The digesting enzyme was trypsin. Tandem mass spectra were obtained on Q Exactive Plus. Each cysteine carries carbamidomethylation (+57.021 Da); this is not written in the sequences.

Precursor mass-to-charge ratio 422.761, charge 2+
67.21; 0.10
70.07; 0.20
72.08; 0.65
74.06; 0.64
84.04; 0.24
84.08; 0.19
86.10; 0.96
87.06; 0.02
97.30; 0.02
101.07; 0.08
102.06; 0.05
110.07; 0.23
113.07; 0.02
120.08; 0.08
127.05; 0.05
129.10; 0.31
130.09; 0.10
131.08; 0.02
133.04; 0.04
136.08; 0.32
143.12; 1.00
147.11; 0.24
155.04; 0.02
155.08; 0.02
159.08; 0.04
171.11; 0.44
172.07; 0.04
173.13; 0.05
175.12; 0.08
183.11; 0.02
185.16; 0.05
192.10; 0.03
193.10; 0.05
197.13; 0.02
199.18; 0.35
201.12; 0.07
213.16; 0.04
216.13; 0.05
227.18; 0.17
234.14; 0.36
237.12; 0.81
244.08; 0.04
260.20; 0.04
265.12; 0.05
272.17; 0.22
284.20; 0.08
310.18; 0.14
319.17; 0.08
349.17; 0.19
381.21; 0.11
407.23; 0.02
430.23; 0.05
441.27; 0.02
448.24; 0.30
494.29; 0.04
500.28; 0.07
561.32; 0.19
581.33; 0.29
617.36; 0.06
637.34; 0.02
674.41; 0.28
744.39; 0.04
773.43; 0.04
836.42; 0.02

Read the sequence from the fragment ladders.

Given a precursor m/z of 422.761 and a charge of 2+, the neutral mass equals 843.507 Da.

y ladder as read from the C-terminus, with water plus a proton (19.018) as the base:
y1 147.11: +128.09 = K
y2 234.14: +87.03 = S
y3 349.17: +115.03 = D
y4 448.24: +99.07 = V
y5 561.32: +113.08 = L/I
y6 674.41: +113.09 = L/I
Whole peptide (MH+) minus the last y ion: 170.10 = a gap (could be A + V, or G + L/I, in either order)

The b series goes from the N-terminus, and its starting value is a proton (1.007):
b2 171.11: +170.10 = a gap (could be A + V, or G + L/I, in either order)
b3 284.20: +113.09 = L/I

Together the steps give [170.10]LLVDSK, with each open stretch written as its mass. Leu and Ile weigh the same, so both are written L.

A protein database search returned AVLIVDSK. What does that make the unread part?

Gap 170.10 -> AV (170.106)
Its calculated mass is 843.507 Da, and the precursor gives 843.507.

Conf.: 99%
What each peak is:
72.08 V immonium
84.08 K-NH3 immonium
86.10 L/I immonium
129.10 y1-H2O
130.09 y1-NH3
143.12 a2
147.11 y1
171.11 b2
185.16 internal-VL-CO
199.18 internal-LI-CO
213.16 internal-VL
216.13 y2-H2O
227.18 internal-LI
234.14 y2
284.20 b3
349.17 y3
430.23 y4-H2O
441.27 internal-LIVD
448.24 y4
561.32 y5
674.41 y6
Probable second peptide in the scan: TYSLAYK, charge 2, m/z 423.22; its peaks: b2 265.12, y2 310.18, y3 381.21, y4 494.29, y5 581.33, y6 744.39